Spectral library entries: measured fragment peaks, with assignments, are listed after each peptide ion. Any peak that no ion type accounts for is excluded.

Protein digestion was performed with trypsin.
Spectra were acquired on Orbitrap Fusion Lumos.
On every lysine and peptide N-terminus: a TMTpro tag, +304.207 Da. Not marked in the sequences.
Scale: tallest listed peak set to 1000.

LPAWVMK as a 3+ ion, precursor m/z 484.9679
<peaks>
159.091   566 imm W
291.684   26 y2++
305.214   88 cleaved tag
355.174   33 int. PAW
390.303   117 a1
418.298   886 b1
425.745   10 y4-NH3++
451.319   584 y1
515.351   52 b2
558.392   152 a3
582.359   833 y2
586.387   1000 b3
681.427   143 y3
744.472   181 a4
772.466   320 b4
871.532   28 b5
</peaks>
Posterior probability: 0.99